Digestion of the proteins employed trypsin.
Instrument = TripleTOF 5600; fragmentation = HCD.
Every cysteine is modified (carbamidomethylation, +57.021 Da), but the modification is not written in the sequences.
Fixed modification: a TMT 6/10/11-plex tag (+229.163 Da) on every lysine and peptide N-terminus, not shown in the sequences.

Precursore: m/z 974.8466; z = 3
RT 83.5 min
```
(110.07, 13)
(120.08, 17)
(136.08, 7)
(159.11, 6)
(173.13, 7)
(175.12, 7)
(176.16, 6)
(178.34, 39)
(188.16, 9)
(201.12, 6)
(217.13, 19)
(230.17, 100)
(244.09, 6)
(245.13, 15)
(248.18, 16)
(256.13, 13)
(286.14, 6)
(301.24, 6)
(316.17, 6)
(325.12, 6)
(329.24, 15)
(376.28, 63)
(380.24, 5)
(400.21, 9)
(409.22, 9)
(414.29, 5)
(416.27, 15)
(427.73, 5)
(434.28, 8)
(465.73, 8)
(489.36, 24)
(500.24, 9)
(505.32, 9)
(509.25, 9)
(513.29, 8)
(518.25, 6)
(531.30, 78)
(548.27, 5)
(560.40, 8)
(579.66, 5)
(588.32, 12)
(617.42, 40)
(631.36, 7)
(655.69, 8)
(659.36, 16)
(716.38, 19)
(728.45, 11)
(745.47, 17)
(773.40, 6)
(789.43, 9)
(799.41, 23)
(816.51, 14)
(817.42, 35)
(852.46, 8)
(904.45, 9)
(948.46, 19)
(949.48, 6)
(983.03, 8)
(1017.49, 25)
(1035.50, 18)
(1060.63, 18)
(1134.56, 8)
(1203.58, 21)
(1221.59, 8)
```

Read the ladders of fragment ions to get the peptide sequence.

Since the precursor at m/z 974.8466 has charge 3+, its neutral mass is 2921.518 Da.

y series, C-terminal residue first, counted from water plus a proton (19.018):
y1 376.28: +357.26 = K(+229.16)
y2 489.36: +113.08 = L/I
y3 560.40: +71.04 = A
y4 617.42: +57.02 = G
y5 745.47: +128.05 = Q
y6 816.51: +71.04 = A
y8 1060.63: +244.12 = perhaps F + P, or L/I + M (order unknown)
Final y -> MH+: 1861.90 = an unread stretch

From the N-terminus, the b series, with one proton (1.007) as its origin:
b1 329.24: +328.23 = V with the terminal +229.16
b2 416.27: +87.03 = S
b3 531.30: +115.03 = possibly D
b4 588.32: +57.02 = G
b5 659.36: +71.04 = A
b6 716.38: +57.02 = G
b7 817.42: +101.04 = T
b8 948.46: +131.04 = M
b9 1035.50: +87.04 = S
b10 1134.56: +99.06 = V
b11 1221.59: +87.03 = S

The complement of y 1060.63 lies 641.31 from b 1221.59: an unread stretch

Reading, N- to C-terminus: VS[115.03]GAGTMSVS[641.31][244.12]AQGALK (unresolved stretches are given as masses). L = Leu or Ile.

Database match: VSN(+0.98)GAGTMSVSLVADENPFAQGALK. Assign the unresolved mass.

115.03 = N(+0.98) (calculated 115.027)
641.31 = LVADEN (calculated 641.302)
244.12 = PF (calculated 244.121)
The peptide's calculated mass is 2921.521 Da.

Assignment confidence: very high
Peak assignments: 376.28 is y1+, 489.36 is y2+, 560.40 is y3+, 617.42 is y4+, 745.47 is y5+, 816.51 is y6+, 1060.63 is y8+, 329.24 is b1+, 416.27 is b2+, 531.30 is b3+, 588.32 is b4+, 659.36 is b5+, 716.38 is b6+, 817.42 is b7+, 948.46 is b8+, 1035.50 is b9+, 1134.56 is b10+, 1221.59 is b11+, 728.45 is y5-NH3+, 513.29 is b3-H2O+, 799.41 is b7-H2O+, 1017.49 is b9-H2O+, 1203.58 is b11-H2O+, 301.24 is a1+, 631.36 is a5+, 789.43 is a7+, 173.13 is int. SL-CO, 201.12 is int. SL, 217.13 is int. PF-CO, 244.09 is int. EN, 245.13 is int. PF, 316.17 is int. PFA, 120.08 is imm(F), 230.17 is cleaved tag